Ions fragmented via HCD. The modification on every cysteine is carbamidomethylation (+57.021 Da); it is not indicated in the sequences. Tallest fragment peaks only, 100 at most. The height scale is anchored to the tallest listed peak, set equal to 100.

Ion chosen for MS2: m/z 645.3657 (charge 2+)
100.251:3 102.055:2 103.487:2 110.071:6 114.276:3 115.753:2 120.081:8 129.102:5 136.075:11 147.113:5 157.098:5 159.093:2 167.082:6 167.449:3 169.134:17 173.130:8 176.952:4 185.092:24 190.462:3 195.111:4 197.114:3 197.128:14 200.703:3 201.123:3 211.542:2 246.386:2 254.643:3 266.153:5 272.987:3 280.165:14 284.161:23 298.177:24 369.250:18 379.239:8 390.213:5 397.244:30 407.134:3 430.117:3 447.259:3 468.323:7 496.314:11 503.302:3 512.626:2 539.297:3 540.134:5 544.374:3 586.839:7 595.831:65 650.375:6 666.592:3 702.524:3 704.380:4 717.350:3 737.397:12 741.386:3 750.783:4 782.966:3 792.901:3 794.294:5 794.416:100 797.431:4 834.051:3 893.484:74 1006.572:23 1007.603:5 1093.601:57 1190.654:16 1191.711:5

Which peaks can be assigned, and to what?
y3 +RSQ at 390.213, y6 +SFI at 737.397, y7 +G at 794.416, y8 +V at 893.484, y9 +L at 1006.572, y10 +S at 1093.601, y11 +P at 1190.654, y11²⁺ at 595.831, b2 +VP at 197.128, b3 +S at 284.161, b4 +L at 397.244, b5 +V at 496.314, b3-H2O at 266.153, b4-H2O at 379.239, a2 at 169.134, a4 at 369.250, int. VG-CO at 129.102, int. VG at 157.098, int. PS-H2O at 167.082, int. SL-CO at 173.130, int. PS at 185.092, int. SL at 201.123, int. PSL-H2O at 280.165, int. PSL at 298.177, imm(F) at 120.081

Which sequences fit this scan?
VPSLVGSFIRSQ
P(correct): 99%

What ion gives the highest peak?
mz=794.416; ion=y7; description=the last 7 residues (GSFIRSQ), charge 1+

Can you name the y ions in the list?
y3, y6, y7, y8, y9, y10 and y11.